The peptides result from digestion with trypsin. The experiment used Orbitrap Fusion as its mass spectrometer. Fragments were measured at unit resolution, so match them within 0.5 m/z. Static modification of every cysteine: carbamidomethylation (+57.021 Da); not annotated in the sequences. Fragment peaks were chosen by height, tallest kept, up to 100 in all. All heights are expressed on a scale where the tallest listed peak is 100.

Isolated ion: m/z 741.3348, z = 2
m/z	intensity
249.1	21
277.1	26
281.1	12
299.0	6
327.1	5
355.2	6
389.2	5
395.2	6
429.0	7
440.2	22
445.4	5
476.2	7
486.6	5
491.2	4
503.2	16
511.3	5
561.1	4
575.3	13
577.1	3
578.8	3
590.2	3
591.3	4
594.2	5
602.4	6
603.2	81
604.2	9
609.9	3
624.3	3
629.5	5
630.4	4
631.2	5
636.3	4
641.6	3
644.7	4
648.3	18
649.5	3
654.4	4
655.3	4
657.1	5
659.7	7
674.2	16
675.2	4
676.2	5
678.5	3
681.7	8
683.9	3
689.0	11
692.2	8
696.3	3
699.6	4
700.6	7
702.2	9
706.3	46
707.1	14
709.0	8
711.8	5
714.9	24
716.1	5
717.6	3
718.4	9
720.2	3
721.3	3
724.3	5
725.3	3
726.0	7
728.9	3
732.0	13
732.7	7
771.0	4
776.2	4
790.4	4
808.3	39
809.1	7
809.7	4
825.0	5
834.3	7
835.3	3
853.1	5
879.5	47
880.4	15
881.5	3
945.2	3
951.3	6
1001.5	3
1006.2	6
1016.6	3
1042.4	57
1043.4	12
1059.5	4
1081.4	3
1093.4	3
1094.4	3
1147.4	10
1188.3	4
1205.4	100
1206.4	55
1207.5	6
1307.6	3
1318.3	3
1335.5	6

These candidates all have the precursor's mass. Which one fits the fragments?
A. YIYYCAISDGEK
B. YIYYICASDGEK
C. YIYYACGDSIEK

C, namely YIYYACGDSIEK.

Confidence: 99%
Marked peaks: {"y3": 389.2, "y4": 476.2, "y5": 591.3, "y6": 648.3, "y7": 808.3, "y8": 879.5, "y9": 1042.4, "y10": 1205.4, "b2": 277.1, "b3": 440.2, "b4": 603.2, "b5": 674.2, "b6": 834.3, "b9": 1093.4, "b11": 1335.5, "y6-NH3": 631.2, "a2": 249.1, "a4": 575.3, "b4 iso1": 604.2, "y6 iso1": 649.5, "b5 iso1": 675.2, "y7 iso1": 809.1, "b6 iso1": 835.3, "y8 iso1": 880.4, "y9 iso1": 1043.4}